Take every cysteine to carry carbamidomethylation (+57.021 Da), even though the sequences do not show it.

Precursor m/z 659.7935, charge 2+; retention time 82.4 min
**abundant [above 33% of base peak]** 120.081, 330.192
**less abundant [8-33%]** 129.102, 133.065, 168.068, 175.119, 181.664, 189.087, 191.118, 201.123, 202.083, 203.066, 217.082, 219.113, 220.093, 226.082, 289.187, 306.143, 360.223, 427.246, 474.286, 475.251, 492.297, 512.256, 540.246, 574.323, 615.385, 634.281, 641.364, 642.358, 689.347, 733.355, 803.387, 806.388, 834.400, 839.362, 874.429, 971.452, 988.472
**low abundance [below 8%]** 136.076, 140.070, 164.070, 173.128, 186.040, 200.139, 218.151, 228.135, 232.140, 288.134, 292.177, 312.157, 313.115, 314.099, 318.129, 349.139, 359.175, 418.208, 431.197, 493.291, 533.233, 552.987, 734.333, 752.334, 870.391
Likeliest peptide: FASAYTESLENS
Assignment confidence: strong
Modified residues: none
Calculated mass: 1317.5725 Da
Precursor mass error: -0.0 ppm
Matched intensity: 25%
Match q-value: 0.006
Source protein: Probable oxidoreductase (Rv2129c, O33263)
Location: 282-293
Observed mass: 1317.572 Da
Residues the ladder does not order: F1-A2, A4-Y5, T6-L9, N11-S12
Ion assignments: y_2 (220.093), y_3 (349.139), b_2 (219.113), b_3 (306.143), b_5 (540.246), y_2-H2O (202.083), y_2-NH3 (203.066), b_3-H2O (288.134), b_4-H2O (359.175), b_8-H2O (839.362), a_2 (191.118), TES internal (318.129), imm. F (120.081), imm. Y (136.076)

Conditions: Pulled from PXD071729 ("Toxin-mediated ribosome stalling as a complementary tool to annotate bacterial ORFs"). Source organism: Mycobacterium tuberculosis H37Rv. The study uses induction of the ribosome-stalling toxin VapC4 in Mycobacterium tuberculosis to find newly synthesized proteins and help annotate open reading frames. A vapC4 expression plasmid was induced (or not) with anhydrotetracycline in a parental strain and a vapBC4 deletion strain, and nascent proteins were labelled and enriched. Peptides were produced with trypsin as the protease. The mass spectrometer used for acquisition was Orbitrap Eclipse.